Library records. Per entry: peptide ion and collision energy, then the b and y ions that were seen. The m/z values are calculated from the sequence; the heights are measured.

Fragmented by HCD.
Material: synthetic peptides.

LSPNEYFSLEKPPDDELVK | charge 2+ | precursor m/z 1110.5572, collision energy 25
147.113 50 y1
201.123 20 b2
246.181 80 y2
359.265 50 y3
488.308 140 y4
541.262 70 b5
603.335 140 y5
704.325 80 b6
718.362 30 y6
815.415 40 y7
840.430 70 y14++
851.393 120 b7
904.951 40 y15++
912.467 989 y8
931.428 40 b16++
938.425 70 b8
961.973 20 y16++
987.970 50 b17++
1010.499 999 y17++
1037.504 70 b18++
1040.562 250 y9
1051.510 90 b9
1054.015 100 y18++
1169.605 200 y10
1180.552 150 b10
1282.689 90 y11
1308.647 150 b11
1369.721 200 y12
1405.700 10 b12
1516.789 160 y13
1617.780 60 b14
1679.853 70 y14
1732.807 40 b15
1808.895 20 y15
1861.849 20 b16
1974.933 20 b17

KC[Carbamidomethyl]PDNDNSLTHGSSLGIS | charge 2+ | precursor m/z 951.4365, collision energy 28
110.071 50 Imm-H
289.133 629 b2
501.213 140 b4
615.255 20 b5
620.325 50 y7
641.778 50 b11++
670.288 80 b12++
713.804 170 b13++
730.282 110 b6
807.374 170 y16++
813.862 300 b15++
842.373 929 b16++
844.325 40 b7
858.432 190 y9
887.389 270 y17++
898.915 999 b17++
971.516 50 y10
1044.442 70 b9
1058.548 50 y11
1145.489 110 b10
1172.591 60 y12
1282.548 70 b11
1339.570 40 b12
1401.661 30 y14
1613.740 70 y16

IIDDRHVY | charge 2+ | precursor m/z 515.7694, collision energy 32
182.081 180 y1
227.175 80 b2
281.150 70 y2
342.202 20 b3
345.172 50 y5++
375.698 170 b6++
402.685 20 y6++
418.208 20 y3
425.233 70 b7++
459.227 150 y7++
574.310 110 y4
613.330 110 b5
689.337 290 y5
750.389 430 b6
804.363 999 y6
849.458 30 b7
917.448 440 y7

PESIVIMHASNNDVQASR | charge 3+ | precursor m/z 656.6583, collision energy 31
175.119 135 y1
227.103 999 b2
262.151 62 y2
314.135 479 b3
333.188 166 y3
427.219 156 b4
454.239 177 b8++
461.247 250 y4
489.758 52 b9++
526.287 156 b5
533.273 31 b10++
560.315 395 y5
599.782 687 y11++
639.371 156 b6
665.302 281 y12++
675.342 135 y6
721.844 281 y13++
770.412 52 b7
771.378 520 y14++
789.385 198 y7
827.920 177 y15++
871.436 968 y16++
903.428 291 y8
935.957 479 y17++
990.460 937 y9
1061.497 916 y10
1198.556 468 y11
1329.596 291 y12
1442.681 52 y13

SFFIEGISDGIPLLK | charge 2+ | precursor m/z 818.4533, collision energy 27
147.113 60 y1
235.108 360 b2
260.197 80 y2
373.281 20 y3
382.176 699 b3
470.334 999 y4
495.260 140 b4
571.327 20 y11++
583.418 30 y5
624.303 80 b5
627.869 40 y12++
640.439 140 y6
681.324 130 b6
701.403 40 y13++
755.466 140 y7
794.408 70 b7
842.498 629 y8
881.440 10 b8
955.582 140 y9
996.467 10 b9
1012.604 679 y10
1053.489 50 b10
1141.646 599 y11
1166.573 40 b11
1254.730 200 y12
1401.799 50 y13